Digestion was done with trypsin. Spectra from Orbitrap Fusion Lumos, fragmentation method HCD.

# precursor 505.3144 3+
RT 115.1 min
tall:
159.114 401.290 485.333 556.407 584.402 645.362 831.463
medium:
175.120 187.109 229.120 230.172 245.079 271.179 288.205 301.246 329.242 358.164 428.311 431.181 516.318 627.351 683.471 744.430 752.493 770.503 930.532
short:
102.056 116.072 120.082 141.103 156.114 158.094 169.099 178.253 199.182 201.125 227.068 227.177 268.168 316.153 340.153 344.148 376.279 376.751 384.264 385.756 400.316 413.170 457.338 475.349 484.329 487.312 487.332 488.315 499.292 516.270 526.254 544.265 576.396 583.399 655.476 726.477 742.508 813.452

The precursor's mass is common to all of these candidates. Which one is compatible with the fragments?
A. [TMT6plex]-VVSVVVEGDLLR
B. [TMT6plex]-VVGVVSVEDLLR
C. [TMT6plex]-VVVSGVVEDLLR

[TMT6plex]-VVGVVSVEDLLR, option B.

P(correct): 99%
Peak assignments:
ion	m/z
b3	485.33
b4	584.40
y5	645.36
y7	831.46
y3	401.29
a4	556.41
int. VS-28	159.11
y1	175.12
y4	516.32
b1	329.24
y6	744.43
b5	683.47
b6-18	752.49
b2	428.31
cleaved tag	230.17
b6	770.50
a1	301.25
int. VS	187.11
y2-17	271.18
y2	288.21
y5-18	627.35
y8	930.53
int. ED	245.08
int. SVED	431.18
int. EDL	358.16
int. VE	229.12
int. VED	344.15
int. VE-28	201.13
y1-17	158.09
int. VS-18	169.10
y7-18	813.45
a5	655.48
y3-17	384.26
a2	400.32
int. LL-28	199.18
y4-17	499.29
a3	457.34
int. LL	227.18
int. ED-18	227.07
int. EDL-18	340.15
int. SVE	316.15
a6	742.51
E immonium	102.06